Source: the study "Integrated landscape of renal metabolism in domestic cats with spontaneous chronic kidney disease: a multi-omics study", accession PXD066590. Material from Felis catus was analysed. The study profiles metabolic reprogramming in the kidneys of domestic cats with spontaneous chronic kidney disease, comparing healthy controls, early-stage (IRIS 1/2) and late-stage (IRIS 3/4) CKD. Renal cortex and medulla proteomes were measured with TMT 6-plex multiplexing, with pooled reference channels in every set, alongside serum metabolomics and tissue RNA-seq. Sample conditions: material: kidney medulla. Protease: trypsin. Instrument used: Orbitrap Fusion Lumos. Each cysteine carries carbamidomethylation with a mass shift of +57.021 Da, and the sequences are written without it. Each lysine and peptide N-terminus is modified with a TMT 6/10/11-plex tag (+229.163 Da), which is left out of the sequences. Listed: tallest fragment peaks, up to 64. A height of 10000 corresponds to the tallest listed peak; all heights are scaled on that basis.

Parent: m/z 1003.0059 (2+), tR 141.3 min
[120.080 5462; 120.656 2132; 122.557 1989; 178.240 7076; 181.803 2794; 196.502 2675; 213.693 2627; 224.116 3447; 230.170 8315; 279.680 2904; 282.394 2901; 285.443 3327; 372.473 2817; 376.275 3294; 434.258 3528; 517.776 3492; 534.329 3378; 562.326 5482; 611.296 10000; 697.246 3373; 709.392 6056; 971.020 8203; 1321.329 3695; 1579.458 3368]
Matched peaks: 120.080: imm(F); 230.170: cleaved tag; 434.258: b2; 534.329: a3; 562.326: b3; 611.296: y4; 709.392: b4
Top hit: GFQFVSSSLPDICYR, strong
Modified residues: only the fixed ones | Chemical formula: C88[13C]4H138N21[15N]O26S | Calculated mass: 2003.9978 Da | Precursor mass error: -0.3 ppm | Cleavages seen: 4 of 14 | Residues the ladder does not order: G1-F2, V5-D11, I12-R15